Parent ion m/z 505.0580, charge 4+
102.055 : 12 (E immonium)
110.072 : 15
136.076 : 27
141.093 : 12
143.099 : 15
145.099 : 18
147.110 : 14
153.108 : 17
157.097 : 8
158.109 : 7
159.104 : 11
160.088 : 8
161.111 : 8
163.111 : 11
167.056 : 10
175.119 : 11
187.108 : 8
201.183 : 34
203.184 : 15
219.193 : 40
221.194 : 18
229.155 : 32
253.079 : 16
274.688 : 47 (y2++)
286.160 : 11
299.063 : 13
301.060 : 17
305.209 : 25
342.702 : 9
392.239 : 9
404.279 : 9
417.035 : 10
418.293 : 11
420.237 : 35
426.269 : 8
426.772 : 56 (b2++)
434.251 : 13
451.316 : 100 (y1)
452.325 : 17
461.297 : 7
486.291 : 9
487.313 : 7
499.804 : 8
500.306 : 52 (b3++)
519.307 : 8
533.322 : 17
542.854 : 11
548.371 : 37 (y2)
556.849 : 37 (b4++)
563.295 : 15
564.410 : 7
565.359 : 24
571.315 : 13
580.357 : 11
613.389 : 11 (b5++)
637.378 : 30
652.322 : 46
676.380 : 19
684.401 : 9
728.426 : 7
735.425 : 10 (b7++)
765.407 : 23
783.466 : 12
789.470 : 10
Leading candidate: [+304.2054]-K[+304.2054]DFILEDPK[+304.2054] - almost certain, 99%
Modifications: an iTRAQ 8-plex tag on the N-terminus, an iTRAQ 8-plex tag on K1 and an iTRAQ 8-plex tag on K9
Elemental formula: C72[13C]21H153N20[15N]3O25
Share of listed intensity explained: 30%
Bonds covered: 6 of 8
Protein match: Putative myosin heavy chain, non-muscle-like (C7M84_023302, A0A3R7MQU7)
Position in protein: 18-26
Organism: Penaeus vannamei
Measured neutral mass: 2016.203 Da
Termini: one end was not made by the enzyme
Stretches of unproven order: K1-D2, E6-D7

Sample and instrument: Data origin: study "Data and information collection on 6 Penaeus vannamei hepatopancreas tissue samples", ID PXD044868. The biological source of the sample is Penaeus vannamei. The sample: material: hepatopancreas; treatment: white spot syndrome virus infection; time: 12 h post infection. Enzyme used for proteolysis: trypsin. Acquisition was done on Q Exactive HF.